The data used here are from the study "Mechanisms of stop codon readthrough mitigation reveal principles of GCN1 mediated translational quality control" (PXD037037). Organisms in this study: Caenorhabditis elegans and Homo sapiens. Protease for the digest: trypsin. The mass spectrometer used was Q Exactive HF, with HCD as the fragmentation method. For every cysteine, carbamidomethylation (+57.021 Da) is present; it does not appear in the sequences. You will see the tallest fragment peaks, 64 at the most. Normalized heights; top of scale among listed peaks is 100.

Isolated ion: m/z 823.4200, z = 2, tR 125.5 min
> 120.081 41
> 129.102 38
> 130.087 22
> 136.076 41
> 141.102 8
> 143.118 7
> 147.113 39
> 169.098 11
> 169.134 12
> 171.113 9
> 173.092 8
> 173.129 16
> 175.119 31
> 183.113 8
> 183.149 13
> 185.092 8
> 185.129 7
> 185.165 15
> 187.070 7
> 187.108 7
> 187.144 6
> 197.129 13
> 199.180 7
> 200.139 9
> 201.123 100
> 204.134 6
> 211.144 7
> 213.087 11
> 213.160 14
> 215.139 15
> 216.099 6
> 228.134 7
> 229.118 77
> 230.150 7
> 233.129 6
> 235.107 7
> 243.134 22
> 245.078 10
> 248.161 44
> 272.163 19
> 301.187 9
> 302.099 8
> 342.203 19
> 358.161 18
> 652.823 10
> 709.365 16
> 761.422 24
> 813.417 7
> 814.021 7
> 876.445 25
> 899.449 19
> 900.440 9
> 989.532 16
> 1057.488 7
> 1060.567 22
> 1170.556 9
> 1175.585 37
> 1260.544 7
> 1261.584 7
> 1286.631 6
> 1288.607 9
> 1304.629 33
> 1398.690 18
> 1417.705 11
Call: DIIEDAIDERLDTK (0.99)
Mods: none
Molecular formula: C69H116N18O28
Precursor error: +2.9 ppm
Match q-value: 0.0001
Measured neutral mass: 1644.825 Da
Order taken from the database: D1-I2, E9-R10, L11-D12
Fragment assignments: y1 = 147.113 | y2 = 248.161 | y6 = 761.422 | y7 = 876.445 | y8 = 989.532 | y9 = 1060.567 | y10 = 1175.585 | y11 = 1304.629 | y11++ = 652.823 | y12 = 1417.705 | y12++ = 709.365 | b2 = 229.118 | b3 = 342.203 | b10 = 1170.556 | b12 = 1398.690 | y1-H2O = 129.102 | y1-NH3 = 130.087 | y2-H2O = 230.150 | y11-H2O = 1286.631 | a2 = 201.123 | AI internal = 185.129 | DA internal = 187.070 | IE-CO internal = 215.139 | IE internal = 243.134 | ED internal = 245.078 | IED internal = 358.161